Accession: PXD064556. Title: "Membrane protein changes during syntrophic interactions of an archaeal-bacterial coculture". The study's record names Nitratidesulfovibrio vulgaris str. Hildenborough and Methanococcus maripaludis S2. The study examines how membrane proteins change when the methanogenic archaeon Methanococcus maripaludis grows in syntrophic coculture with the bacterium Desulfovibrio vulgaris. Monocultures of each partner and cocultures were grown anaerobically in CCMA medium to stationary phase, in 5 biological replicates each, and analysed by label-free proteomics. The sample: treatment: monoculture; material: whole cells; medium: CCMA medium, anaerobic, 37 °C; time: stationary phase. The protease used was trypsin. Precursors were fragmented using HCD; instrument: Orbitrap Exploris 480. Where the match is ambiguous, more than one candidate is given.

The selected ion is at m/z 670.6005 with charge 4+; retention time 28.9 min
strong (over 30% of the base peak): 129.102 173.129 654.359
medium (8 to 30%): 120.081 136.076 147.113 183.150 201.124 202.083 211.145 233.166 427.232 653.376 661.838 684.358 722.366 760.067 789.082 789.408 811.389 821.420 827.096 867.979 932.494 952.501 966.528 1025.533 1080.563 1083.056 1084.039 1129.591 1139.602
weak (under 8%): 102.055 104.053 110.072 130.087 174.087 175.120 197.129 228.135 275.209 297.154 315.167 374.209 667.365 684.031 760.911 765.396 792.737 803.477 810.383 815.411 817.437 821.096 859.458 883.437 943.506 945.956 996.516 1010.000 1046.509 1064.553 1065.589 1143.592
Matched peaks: 147.113 y1 +K, 275.209 y2 +K, 760.911 y12^2, 817.437 y13^2 +I, 867.979 y14^2 +T, 932.494 y15^2 +E, 1025.533 y16^2 +W, 684.031 y16^3, 1083.056 y17^2 +D, 722.366 y17^3, 1139.602 y18^2 +I, 760.067 y18^3, 789.082 y19^3 +S, 827.096 y20^3 +N, 201.124 b2 +SI, 315.167 b3 +N, 129.102 y1-H2O, 130.087 y1-NH3, 859.458 y14-NH3^2, 297.154 b3-H2O, 173.129 a2, 174.087 NS-CO internal, 202.083 NS internal, 228.135 IN internal, 102.055 imm E, 120.081 imm F
ID: SINSIDWETIKEENREAFELKK
Probability correct: 99%
Formula: C118H187N31O40 | Matched intensity: 53% | Cleavages seen: 11 of 21 | Source protein: GH3 auxin-responsive promoter (MMP0458, Q6M015) | Order not fixed by the main ion series: S1-I2, K11-L20